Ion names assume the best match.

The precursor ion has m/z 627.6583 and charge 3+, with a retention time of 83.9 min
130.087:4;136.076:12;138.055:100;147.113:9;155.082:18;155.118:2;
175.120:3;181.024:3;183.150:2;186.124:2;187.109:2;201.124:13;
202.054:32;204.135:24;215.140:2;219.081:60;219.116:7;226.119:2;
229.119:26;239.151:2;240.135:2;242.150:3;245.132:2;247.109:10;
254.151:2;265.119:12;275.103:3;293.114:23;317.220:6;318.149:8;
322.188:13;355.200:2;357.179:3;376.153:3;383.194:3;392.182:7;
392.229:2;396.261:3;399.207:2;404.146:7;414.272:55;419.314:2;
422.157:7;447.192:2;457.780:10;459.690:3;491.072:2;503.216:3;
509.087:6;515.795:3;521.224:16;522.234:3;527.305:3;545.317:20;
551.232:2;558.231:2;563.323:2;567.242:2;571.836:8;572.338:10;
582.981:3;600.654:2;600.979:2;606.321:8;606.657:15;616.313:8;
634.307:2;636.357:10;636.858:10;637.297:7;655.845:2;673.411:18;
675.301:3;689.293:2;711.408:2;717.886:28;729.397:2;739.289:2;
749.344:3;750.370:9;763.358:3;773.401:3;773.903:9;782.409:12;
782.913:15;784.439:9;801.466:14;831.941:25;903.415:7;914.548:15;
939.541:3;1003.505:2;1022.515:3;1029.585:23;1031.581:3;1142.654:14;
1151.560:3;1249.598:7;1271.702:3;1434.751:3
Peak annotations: y1 at 147.113, y2 at 204.135, y3 at 317.220, y4 at 414.272, y5 at 545.317, y6 at 673.411, y7 at 801.466, y8 at 914.548, y8²⁺ at 457.780, y9 at 1029.585, y10 at 1142.654, y10²⁺ at 571.836, y11 at 1271.702, y11²⁺ at 636.357, y12 at 1434.751, y12²⁺ at 717.886, y13²⁺ at 782.409, y14²⁺ at 831.941, b2 at 219.081, b3 at 318.149, b4 at 447.192, b6 at 739.289, y1-NH3 at 130.087, y2-H2O at 186.124, y2-NH3 at 187.109, y4-H2O at 396.261, y7-NH3 at 784.439, y10-NH3²⁺ at 563.323, y13-H2O²⁺ at 773.401, y13-NH3²⁺ at 773.903, b2-CH4SO at 155.082, b3-CH4SO at 254.151, b4-CH4SO at 383.194, b6-CH4SO at 675.301, b8-CH4SO at 903.415, prec-CH4SO³⁺ at 606.321, internal VE-CO at 201.124, internal M(+15.99)V-CO at 219.116, internal VE at 229.119, internal LQ at 242.150, internal M(+15.99)V at 247.109, internal EY-CO at 265.119, internal EY-H2O at 275.103, internal EY at 293.114, internal DLQ at 357.179, internal M(+15.99)VE at 376.153, internal VEY at 392.182, internal MPLG at 399.207, internal EYE-H2O at 404.146, internal EYE at 422.157, internal VEYE at 521.224, immonium Y at 136.076, y10²⁺ 13C at 572.338, prec-CH4SO³⁺ 13C at 606.657, y11²⁺ 13C at 636.858, y13²⁺ 13C at 782.913
Ranked matches:
1. AM(+15.99)VEYEIDLQKMPLGK, probability 0.99
Modifications: oxidation on M2; Calculated mass: 1879.9424 Da; Matched intensity: 71%; Source protein: Poly [ADP-ribose] polymerase 1 (PARP1, P09874); Organism: Homo sapiens; Measured neutral mass: 1879.953 Da; Residues the ladder does not order: A1-M2

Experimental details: Sampled organism(s): Homo sapiens. Conditions of this sample: treatment: SP1 motif DNA; method: label-free; reduction/alkylation: TCEP and MMTS. Proteolytic enzyme: trypsin. Fragmented by HCD.